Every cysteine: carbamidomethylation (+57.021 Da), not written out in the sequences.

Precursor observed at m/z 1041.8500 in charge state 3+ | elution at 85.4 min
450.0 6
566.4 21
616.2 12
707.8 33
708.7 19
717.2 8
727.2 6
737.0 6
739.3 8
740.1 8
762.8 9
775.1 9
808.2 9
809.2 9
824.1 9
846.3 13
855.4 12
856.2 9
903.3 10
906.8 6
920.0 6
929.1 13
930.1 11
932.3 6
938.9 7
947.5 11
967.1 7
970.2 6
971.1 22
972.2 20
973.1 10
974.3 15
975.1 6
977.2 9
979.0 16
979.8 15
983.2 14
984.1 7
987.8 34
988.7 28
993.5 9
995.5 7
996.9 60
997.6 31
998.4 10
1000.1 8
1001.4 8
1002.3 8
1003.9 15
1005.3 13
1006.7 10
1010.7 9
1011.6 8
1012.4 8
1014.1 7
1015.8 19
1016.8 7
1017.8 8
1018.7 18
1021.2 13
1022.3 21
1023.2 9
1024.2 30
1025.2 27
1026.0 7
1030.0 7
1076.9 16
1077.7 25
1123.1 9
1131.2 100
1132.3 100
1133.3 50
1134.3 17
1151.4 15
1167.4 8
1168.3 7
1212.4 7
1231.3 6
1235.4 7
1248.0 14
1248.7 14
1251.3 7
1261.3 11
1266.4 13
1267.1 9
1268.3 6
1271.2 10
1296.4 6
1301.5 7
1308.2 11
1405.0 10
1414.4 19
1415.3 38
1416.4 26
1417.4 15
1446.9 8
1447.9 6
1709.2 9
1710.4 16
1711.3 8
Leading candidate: YKDGSWSFPVVADEQPSVPMWNPVLFK (99%)
Modified residues: none
Calculated mass: 3122.5212 Da
Explained intensity: 31%
Bonds covered: 12 of 26
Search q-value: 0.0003
Order taken from the database: Y1-W6, P9-V10, A12-Q15, P16-S17, P19-M20, P23-L25, F26-K27
Ions assigned: 717.2: y6; 903.3: y7; 1131.2: y9; 1414.4: y12; 707.8: y12++; 929.1: y16++; 979.0: y17++; 1076.9: y19++; 737.0: b6; 824.1: b7; 971.1: b8; 1167.4: b10; 1266.4: b11; 855.4: b15++; 947.5: b17++; 996.9: b18++; 1261.3: b22++; 1415.3: b25++; 1212.4: y10-H2O; 846.3: b15-H2O++; 987.8: b18-H2O++ or y26+++; 1168.3: b10 isotope

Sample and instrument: The digest was prepared with trypsin. The experiment used CID for fragmentation. Expect fragment mass errors of up to 0.5 m/z.